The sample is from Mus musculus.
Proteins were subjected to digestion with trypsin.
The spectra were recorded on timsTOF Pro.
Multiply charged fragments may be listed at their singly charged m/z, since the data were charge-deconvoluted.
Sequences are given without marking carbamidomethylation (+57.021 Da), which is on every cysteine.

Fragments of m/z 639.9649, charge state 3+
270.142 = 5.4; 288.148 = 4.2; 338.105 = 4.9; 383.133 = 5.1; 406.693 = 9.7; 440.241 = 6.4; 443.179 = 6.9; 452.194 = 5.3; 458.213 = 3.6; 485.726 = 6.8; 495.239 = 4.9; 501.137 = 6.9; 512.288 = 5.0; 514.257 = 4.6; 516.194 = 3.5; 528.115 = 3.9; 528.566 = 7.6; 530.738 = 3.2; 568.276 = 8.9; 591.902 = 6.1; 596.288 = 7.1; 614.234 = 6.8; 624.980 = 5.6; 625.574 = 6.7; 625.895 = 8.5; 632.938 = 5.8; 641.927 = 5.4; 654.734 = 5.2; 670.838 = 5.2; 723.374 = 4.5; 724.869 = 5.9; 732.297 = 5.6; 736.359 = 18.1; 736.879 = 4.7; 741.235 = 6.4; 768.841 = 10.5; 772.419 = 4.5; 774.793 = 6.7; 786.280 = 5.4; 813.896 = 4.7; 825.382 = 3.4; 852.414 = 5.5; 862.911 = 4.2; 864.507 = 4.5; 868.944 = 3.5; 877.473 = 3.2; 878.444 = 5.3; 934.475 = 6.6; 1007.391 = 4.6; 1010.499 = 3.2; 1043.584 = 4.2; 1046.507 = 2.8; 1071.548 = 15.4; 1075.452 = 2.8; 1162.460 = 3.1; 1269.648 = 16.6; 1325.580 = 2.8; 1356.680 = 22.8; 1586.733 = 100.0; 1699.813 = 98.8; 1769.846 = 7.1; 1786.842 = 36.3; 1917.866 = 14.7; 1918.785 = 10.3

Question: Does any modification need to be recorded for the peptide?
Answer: Yes. Modification list: deamidation on N4.

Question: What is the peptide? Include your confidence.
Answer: MSIN[Deamidated]DSPTHGHDIHVTR
P(correct): 90%
Other possibilities: MSINDSPTHGHDIHVTR with an M+1 precursor (confidence 5%)

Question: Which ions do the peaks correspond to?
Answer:
m/z 512.288: y4
m/z 596.288: y16^3+
m/z 723.374: y6-NH3
m/z 736.359: y13^2+
m/z 877.473: y7
m/z 934.475: y8
m/z 1071.548: y9
m/z 1269.648: y11
m/z 1356.680: y12
m/z 1586.733: y14
m/z 1699.813: y15
m/z 1769.846: y16-NH3
m/z 1786.842: y16